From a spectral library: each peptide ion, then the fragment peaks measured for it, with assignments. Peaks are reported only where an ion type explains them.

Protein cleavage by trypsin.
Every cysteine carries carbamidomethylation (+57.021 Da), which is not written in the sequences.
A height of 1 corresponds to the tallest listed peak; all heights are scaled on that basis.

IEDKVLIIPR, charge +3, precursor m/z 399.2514
84.081  0.13 K-NH3 immonium
86.097  1.00 L/I immonium
175.119  0.17 y1
215.139  0.07 a2
272.171  0.13 y2
385.254  0.10 y3
498.339  0.11 y4
611.424  0.15 y5
710.492  0.08 y6
Probability: 0.99

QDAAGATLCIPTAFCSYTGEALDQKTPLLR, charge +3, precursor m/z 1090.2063
244.093  0.11 b2
315.130  0.19 b3
386.166  0.11 b4
426.161  0.12 b5-NH3
497.196  0.07 b6-NH3
498.340  0.16 y4
597.264  0.07 b7-H2O
598.239  0.06 b7-NH3
599.390  0.08 y5
855.544  0.20 y7
970.583  0.09 y8
983.469  0.10 b10-H2O
1084.206  0.09 precursor-H2O+++
1125.567  0.06 y20-H2O++
1134.575  1.00 y20++
1191.124  0.15 y21++
1266.694  0.07 y11-NH3
1271.131  0.24 y22++
1327.673  0.15 y23++
1340.769  0.12 y12
1378.198  0.19 y24++
1441.802  0.11 y13
1604.852  0.08 y14
1691.899  0.09 y15
1851.926  0.09 y16
1999.011  0.07 y17
Probability: 0.99

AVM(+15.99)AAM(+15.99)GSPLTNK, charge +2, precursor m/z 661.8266
129.102  1.00 y1-H2O
130.086  0.07 y1-NH3
143.118  0.08 a2
147.113  0.28 y1
171.113  0.14 b2
261.154  0.07 y2
290.116  0.05 internal M(+15.99)AA
318.148  0.15 b3
362.207  0.05 y3
389.186  0.05 b4
572.339  0.15 y5
629.823  0.05 precursor-CH4SO++
716.390  0.19 y7
799.429  0.06 y8-CH4SO
863.422  0.13 y8
934.462  0.13 y9
1005.494  0.08 y10
Probability: 0.99

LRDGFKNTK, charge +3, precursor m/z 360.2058
84.081  0.70 K-NH3 immonium
86.097  0.33 L/I immonium
120.081  0.25 F immonium
129.102  1.00 y1-H2O
130.086  0.27 y1-NH3
147.113  0.36 y1
248.161  0.05 y2
347.697  0.06 y6++
362.203  0.08 y3
385.216  0.10 b3
416.226  0.08 b7++
442.243  0.07 b4
466.752  0.05 b8++
490.295  0.07 y4
561.315  0.07 a5
589.309  0.08 b5
Probability: 0.99

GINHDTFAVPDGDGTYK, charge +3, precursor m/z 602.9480
129.102  1.00 y1-H2O
130.086  0.13 y1-NH3
136.076  0.47 Y immonium
143.118  0.10 a2
147.112  0.24 y1
213.087  0.11 internal PD
426.690  0.62 y8++
468.246  0.12 y4
638.291  0.08 b6
640.292  0.23 y6
755.316  0.33 y7
757.358  0.08 a7
785.358  0.19 b7
838.381  0.10 b8-H2O
852.372  0.83 y8
856.393  0.62 b8
955.465  0.14 b9
Probability: 0.99